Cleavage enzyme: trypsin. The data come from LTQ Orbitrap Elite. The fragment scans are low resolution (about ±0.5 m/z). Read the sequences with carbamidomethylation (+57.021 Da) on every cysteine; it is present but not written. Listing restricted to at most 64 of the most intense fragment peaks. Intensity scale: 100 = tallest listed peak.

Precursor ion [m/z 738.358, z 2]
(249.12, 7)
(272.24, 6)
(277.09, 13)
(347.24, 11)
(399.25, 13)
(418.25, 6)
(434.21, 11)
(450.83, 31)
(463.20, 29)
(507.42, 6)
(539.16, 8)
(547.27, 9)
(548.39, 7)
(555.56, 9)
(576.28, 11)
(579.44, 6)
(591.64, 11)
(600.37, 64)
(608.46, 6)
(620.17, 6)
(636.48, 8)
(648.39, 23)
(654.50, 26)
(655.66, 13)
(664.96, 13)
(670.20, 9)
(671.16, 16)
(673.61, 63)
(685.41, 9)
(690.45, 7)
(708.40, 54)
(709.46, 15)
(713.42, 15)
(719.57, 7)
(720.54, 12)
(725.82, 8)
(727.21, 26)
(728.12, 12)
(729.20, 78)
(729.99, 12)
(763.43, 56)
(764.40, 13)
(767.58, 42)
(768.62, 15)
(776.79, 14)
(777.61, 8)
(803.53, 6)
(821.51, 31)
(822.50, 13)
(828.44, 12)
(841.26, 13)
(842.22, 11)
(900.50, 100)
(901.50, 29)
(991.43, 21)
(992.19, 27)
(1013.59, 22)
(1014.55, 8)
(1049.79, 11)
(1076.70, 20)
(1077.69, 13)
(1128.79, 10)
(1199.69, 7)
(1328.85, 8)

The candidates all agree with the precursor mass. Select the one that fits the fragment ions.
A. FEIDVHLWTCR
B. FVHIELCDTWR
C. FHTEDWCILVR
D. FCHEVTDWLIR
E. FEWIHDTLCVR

E, which is FEWIHDTLCVR. Series b and y, matched ions: 5 for A, 4 for B, 2 for C, 4 for D and 17 for E.

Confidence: very high, 99%
Assignments:
- 900.50: y(7)
- 729.20: precursor-H2O(2+)
- 600.37: y(9)(2+)
- 763.43: y(6)
- 450.83: y(7)(2+)
- 463.20: b(3)
- 901.50: y(7) isotope
- 648.39: y(5)
- 1013.59: y(8)
- 713.42: b(5)
- 664.96: y(10)(2+)
- 277.09: b(2)
- 764.40: y(6) isotope
- 828.44: b(6)
- 434.21: y(3)
- 576.28: b(4)
- 547.27: y(4)
- 685.41: a(5)
- 1014.55: y(8) isotope
- 249.12: a(2)
- 1199.69: y(9)
- 507.42: y(8)(2+)